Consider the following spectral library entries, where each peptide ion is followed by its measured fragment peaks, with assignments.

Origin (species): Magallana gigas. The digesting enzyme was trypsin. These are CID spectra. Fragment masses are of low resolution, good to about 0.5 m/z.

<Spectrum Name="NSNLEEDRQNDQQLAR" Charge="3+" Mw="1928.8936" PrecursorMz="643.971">
<mz_values>429.3 487.2 526.2 529.4 543.5 544.3 565.0 569.5 570.5 583.4 592.4 594.4 595.5 599.6 600.5 601.3 603.3 604.2 606.0 607.0 608.2 609.6 611.7 612.6 614.5 615.4 616.3 617.4 620.5 621.7 622.6 623.6 625.5 626.6 627.5 628.6 629.6 632.1 632.8 634.2 635.0 636.0 687.0 693.5 695.4 730.5 734.1 742.2 751.6 752.4 808.2 809.1 834.6 843.6 855.2 856.3 857.1 865.2 865.9 899.8 900.6 908.7 913.7 914.5</mz_values>
<intensity_values>108 74 121 67 999 166 133 63 71 71 80 71 61 78 223 65 96 62 163 77 78 116 86 85 62 131 90 90 100 96 264 87 252 521 151 83 60 627 683 254 394 94 409 64 68 82 69 63 965 104 589 87 64 115 130 98 109 874 133 120 132 70 259 122</intensity_values>
<assignment>"b4" "y4" "" "" "" "" "y9²⁺" "" "" "" "" "" "" "" "" "" "" "" "" "" "" "" "" "" "" "y5" "" "" "" "" "y10²⁺" "" "" "" "" "" "" "" "" "" "" "" "y11²⁺" "" "" "y6" "" "" "y12²⁺" "" "y13²⁺" "" "" "" "" "" "" "y14²⁺" "" "" "" "y15²⁺" "" ""</assignment>
</Spectrum>
Match probability: 0.99

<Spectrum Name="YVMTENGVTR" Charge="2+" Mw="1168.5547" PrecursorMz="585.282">
<mz_values>207.1 235.2 263.2 275.3 292.2 432.4 445.4 454.4 458.5 461.4 467.5 490.5 493.2 495.4 518.3 520.4 529.2 533.5 540.5 541.4 546.4 549.6 550.4 552.5 553.6 554.4 557.4 559.0 561.4 562.4 563.4 566.5 567.5 568.4 570.0 572.7 573.6 575.6 576.4 577.3 675.4 676.4 690.4 695.6 696.3 698.5 755.5 776.4 791.4 804.5 805.4 824.5 875.4 878.5 879.4 893.4 894.4 907.4 908.4 917.5 918.5 933.5 934.5 960.4</mz_values>
<intensity_values>196 242 154 172 106 64 64 175 187 132 227 74 90 67 83 79 454 117 144 111 157 71 63 130 136 78 76 76 79 329 148 276 612 358 63 75 286 812 999 151 273 89 118 68 93 92 81 220 72 210 119 75 81 387 92 100 81 598 124 93 66 239 148 83</intensity_values>
<assignment>"" "a2" "b2" "" "" "y4" "y8-H2O²⁺" "y8²⁺" "" "" "" "" "" "" "" "" "" "" "" "" "y5" "" "" "" "" "" "" "" "" "" "" "" "" "" "" "" "" "" "precursor-H2O²⁺" "" "y6" "y6+i" "" "" "" "" "" "y7" "" "" "" "" "" "" "" "" "" "y8" "y8+i" "" "" "" "" ""</assignment>
</Spectrum>
Match probability: 0.99

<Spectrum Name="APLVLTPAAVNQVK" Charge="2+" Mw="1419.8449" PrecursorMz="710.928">
<mz_values>310.4 353.4 381.3 464.3 466.4 488.3 494.4 576.1 577.4 587.4 595.4 596.4 597.4 615.8 647.7 648.5 658.4 665.5 666.5 671.6 675.5 677.7 684.3 686.3 687.4 688.7 689.6 692.6 693.5 694.5 698.7 701.3 702.1 731.4 767.3 801.0 802.0 826.5 827.5 838.6 850.2 851.0 861.5 862.5 863.6 864.5 915.5 916.4 923.2 927.5 928.5 931.8 932.7 933.7 941.1 946.5 951.3 952.2 966.1 1040.6 1041.6 1081.4 1139.7 1194.6</mz_values>
<intensity_values>57 61 154 110 74 58 152 62 266 58 244 69 56 78 77 256 73 55 56 62 93 95 69 74 60 56 61 376 249 80 999 314 821 57 72 275 60 985 269 59 60 74 166 81 305 84 278 80 75 521 148 55 114 61 62 92 158 172 72 351 129 113 99 119</intensity_values>
<assignment>"" "a4" "b4" "y9²⁺" "a5" "y4" "b5" "" "b6-H2O" "y5" "b6" "b6+i" "" "" "" "" "y6" "" "" "" "y13²⁺" "" "" "" "" "" "" "b7" "" "" "" "" "precursor-H2O²⁺" "" "" "" "" "y8" "y8+i" "" "" "" "" "" "" "" "" "" "" "y9" "y9+i" "" "" "" "" "" "" "" "" "y10" "y10+i" "" "y11" ""</assignment>
</Spectrum>
Match probability: 0.99

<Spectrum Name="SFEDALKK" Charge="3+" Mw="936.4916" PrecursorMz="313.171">
<mz_values>129.1 183.1 189.2 207.1 208.1 211.1 230.3 235.1 236.1 257.2 265.5 268.5 275.1 284.3 287.9 292.3 293.4 295.2 296.3 298.0 303.9 304.9 306.9 307.6 343.4 344.4 345.2 352.4 353.3 378.3 381.7 388.5 416.3 425.9 426.7 459.5 460.3 479.1 513.3</mz_values>
<intensity_values>11 13 12 362 40 14 132 176 14 303 25 54 11 28 38 21 74 27 12 87 18 13 101 14 681 38 17 999 26 46 30 16 41 360 25 19 10 30 71</intensity_values>
<assignment>"" "" "" "a2" "" "" "y4²⁺" "b2" "" "y2-H2O" "" "" "" "" "y5²⁺" "" "" "" "" "" "" "" "" "" "y6-H2O²⁺" "" "" "y6²⁺" "" "" "" "" "" "y7²⁺" "" "" "" "b4" ""</assignment>
</Spectrum>
Match probability: 0.99

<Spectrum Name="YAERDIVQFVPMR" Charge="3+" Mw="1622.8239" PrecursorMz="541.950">
<mz_values>276.3 288.2 373.2 380.4 389.4 401.3 403.3 404.3 410.4 424.4 433.1 439.2 463.6 464.3 471.1 474.4 480.0 488.4 489.2 496.4 498.3 502.3 503.3 509.3 512.4 514.2 515.3 523.6 524.4 530.6 532.6 533.4 562.0 562.8 570.3 571.3 587.7 597.5 611.5 612.4 625.8 626.4 627.4 645.3 646.5 649.4 650.4 655.0 664.4 683.4 684.4 687.0 687.9 695.5 706.1 707.0 748.5 763.5 777.5 778.5 796.4 847.5 848.5 926.5</mz_values>
<intensity_values>99 217 95 258 338 242 959 194 270 274 95 500 328 100 395 215 112 952 95 188 120 293 144 152 93 426 114 135 330 132 542 574 948 155 670 131 127 303 981 173 864 245 114 171 96 759 339 124 95 673 157 95 170 246 999 213 226 130 322 107 106 318 105 115</intensity_values>
<assignment>"" "y2-H2O" "" "" "y6²⁺" "" "y3" "y3+i" "" "b7²⁺" "" "" "" "" "" "" "" "b8²⁺" "" "" "" "y4" "" "" "" "" "" "" "" "" "" "" "b9²⁺" "" "" "" "" "" "b10²⁺" "" "" "" "" "" "" "y5" "y5+i" "" "" "" "" "" "" "y11²⁺" "" "" "b6" "" "y6" "y6+i" "" "b7" "b7+i" ""</assignment>
</Spectrum>
Match probability: 0.99

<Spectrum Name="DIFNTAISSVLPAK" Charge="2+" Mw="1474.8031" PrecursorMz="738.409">
<mz_values>276.3 315.3 393.2 428.3 439.3 527.5 586.3 591.4 600.9 604.4 614.4 615.6 616.5 624.4 637.4 642.7 644.4 645.4 662.4 674.5 701.5 702.4 706.2 708.0 712.1 719.9 720.7 721.4 723.1 724.4 725.5 726.5 729.6 757.5 758.4 775.5 814.5 815.6 844.4 845.4 855.5 856.4 862.5 872.0 885.6 905.6 931.5 949.5 960.0 986.6 1002.5 1030.6 1048.5 1100.7 1143.6 1144.6 1161.6 1162.6 1180.6 1181.5 1200.6 1201.6 1247.7 1329.7</mz_values>
<intensity_values>19 217 28 111 24 26 58 62 174 44 83 85 22 83 28 43 35 21 73 27 149 26 21 24 23 37 119 51 20 107 32 70 999 40 34 68 148 21 19 19 79 34 40 27 101 19 19 27 24 42 27 118 92 31 68 35 393 40 29 20 151 59 23 28</intensity_values>
<assignment>"" "y3" "" "y4" "" "y5" "" "b5" "" "" "y6" "y12-H2O²⁺" "" "y12²⁺" "" "" "b6-H2O" "" "b6" "" "y7" "y7+i" "" "" "" "" "" "" "" "" "" "" "precursor-H2O²⁺" "b7-H2O" "" "b7" "y8" "y8+i" "" "" "" "" "b8" "" "y9" "" "b9-H2O" "b9" "" "y10" "" "b10-H2O" "b10" "y11" "b11-H2O" "" "b11" "b11+i" "" "" "" "" "y12" "b13"</assignment>
</Spectrum>
Match probability: 0.99